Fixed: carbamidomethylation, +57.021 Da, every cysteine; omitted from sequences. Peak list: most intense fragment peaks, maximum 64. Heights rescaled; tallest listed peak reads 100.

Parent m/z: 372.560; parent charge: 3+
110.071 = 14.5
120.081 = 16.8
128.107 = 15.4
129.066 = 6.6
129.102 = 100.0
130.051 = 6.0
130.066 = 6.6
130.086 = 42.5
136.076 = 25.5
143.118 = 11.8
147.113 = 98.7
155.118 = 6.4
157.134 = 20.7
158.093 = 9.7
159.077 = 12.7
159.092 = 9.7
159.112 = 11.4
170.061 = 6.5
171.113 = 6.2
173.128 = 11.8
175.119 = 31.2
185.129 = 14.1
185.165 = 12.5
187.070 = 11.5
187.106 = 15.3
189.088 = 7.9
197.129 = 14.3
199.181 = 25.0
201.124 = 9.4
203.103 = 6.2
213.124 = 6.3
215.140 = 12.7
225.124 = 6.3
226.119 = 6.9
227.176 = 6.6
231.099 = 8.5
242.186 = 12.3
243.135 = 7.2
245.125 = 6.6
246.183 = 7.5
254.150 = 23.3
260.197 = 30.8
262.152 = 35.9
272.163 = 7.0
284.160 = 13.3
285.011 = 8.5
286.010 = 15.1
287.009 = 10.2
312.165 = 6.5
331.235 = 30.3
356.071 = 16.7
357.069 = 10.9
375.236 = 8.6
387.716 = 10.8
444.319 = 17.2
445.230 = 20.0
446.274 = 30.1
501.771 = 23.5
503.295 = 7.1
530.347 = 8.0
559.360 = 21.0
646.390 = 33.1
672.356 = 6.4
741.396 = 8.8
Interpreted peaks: y1-H2O 129.10, y1 147.11, y1-NH3 130.09, y2 260.20, y3 331.24, y4 444.32, b2 242.19, b5^2+ 272.16, b6 672.36
Top hit: LKTEAEIALK (prob. 99%)
Calculated monoisotopic mass: 1114.6598 Da
Share of listed intensity explained: 32%
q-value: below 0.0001
Source protein: Plectin (PLEC, Q15149)
Protein positions: 1985-1994
Stretches of unproven order: L1-K2, T3-A5

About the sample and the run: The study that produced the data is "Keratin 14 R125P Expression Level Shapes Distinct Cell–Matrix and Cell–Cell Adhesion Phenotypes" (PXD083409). This sample is of Homo sapiens origin. Recorded for this sample: material: integrin adhesion complexes from keratinocytes; time: 72 h culture; extract: DTBP-crosslinked integrin adhesion complex isolation, in-gel trypsin digestion. Proteolytic enzyme: trypsin. The instrument in this experiment was Q Exactive HF.